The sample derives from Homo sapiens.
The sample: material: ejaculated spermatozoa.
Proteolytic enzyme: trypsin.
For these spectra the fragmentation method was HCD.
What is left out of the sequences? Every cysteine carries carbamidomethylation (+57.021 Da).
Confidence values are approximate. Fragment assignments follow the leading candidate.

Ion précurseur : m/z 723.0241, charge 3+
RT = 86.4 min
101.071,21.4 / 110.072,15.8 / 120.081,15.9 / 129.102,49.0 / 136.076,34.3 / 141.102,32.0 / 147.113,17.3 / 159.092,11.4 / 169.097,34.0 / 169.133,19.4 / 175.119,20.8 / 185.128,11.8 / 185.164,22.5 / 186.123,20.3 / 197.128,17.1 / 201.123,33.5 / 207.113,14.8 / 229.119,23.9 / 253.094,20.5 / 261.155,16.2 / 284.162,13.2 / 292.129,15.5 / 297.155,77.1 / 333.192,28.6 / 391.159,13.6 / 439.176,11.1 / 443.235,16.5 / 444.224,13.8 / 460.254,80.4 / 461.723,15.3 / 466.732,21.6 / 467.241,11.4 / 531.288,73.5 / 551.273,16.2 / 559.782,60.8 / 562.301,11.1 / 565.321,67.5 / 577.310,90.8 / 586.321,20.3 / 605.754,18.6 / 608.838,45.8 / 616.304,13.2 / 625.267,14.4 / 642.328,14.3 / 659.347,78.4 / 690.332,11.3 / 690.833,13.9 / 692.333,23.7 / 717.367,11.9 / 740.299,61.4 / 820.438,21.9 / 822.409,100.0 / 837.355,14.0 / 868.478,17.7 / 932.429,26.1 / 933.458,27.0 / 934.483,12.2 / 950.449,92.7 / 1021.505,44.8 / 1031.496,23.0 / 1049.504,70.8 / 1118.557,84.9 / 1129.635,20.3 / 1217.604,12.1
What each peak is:
- y1 +R, 175.119
- y4 +PST, 460.254
- y5 +A, 531.288
- y6 +Q, 659.347
- y7 +Y, 822.409
- y9 +AQ, 1021.505
- y10 +P, 1118.557
- y10++, 559.782
- b5, 625.267
- b6 +D, 740.299
- b7 +P, 837.355
- b9 +IV, 1049.504
- b11 +PA, 1217.604
- y8-H2O++, 466.732
- y10-NH3++, 551.273
- b8-H2O, 932.429
- b9-H2O, 1031.496
- internal-PA-CO, 141.102
- internal-PA, 169.097
- internal-VP-CO, 169.133
- internal-VP, 197.128
- internal-HD, 253.094
- internal-QY, 292.129
- internal-PAQ, 297.155
- imm. Q, 101.071
- imm. H, 110.072
- imm. Y, 136.076
- imm. W, 159.092
Call: ETAWHDPIVPAQYQAPSTR
P(correct): 99%
Elemental formula: C97H143N27O30 | Error: +0.5 ppm | Protein match: Tektin bundle-interacting protein 1 (TEKTIP1, A6NCJ1) | Position in protein: 115-133 | Species: Homo sapiens | Precursor neutral mass: 2166.050 Da | Order not fixed by the main ion series: E1-H5, I8-V9, P16-T18